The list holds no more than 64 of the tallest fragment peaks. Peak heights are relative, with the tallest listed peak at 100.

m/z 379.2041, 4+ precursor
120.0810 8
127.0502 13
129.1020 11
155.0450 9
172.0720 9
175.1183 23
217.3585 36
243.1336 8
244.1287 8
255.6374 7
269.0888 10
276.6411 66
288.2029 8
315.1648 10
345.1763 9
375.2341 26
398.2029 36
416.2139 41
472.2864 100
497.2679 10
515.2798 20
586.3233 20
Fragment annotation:
175.1183 → y1 +R
288.2029 → y2 +L
375.2341 → y3 +S
472.2864 → y4 +P
586.3233 → y5 +N
345.1763 → b4
416.2139 → b5 +A
515.2798 → b6 +V
398.2029 → b5-H2O
497.2679 → b6-H2O
172.0720 → int GN
243.1336 → int IE
244.1287 → int SGV
315.1648 → int SGVA
Possible peptides:
#1 TSGVAVIEGNNPSLR, 99%
Modified residues: none
Residues whose order the peaks leave open: T1-V4, I7-N10

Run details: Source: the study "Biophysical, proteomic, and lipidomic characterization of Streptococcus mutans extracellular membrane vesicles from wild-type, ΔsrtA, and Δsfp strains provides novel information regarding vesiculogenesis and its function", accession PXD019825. Sample from Streptococcus mutans serotype C. Digested with trypsin. Tandem mass spectra were obtained on Q Exactive HF.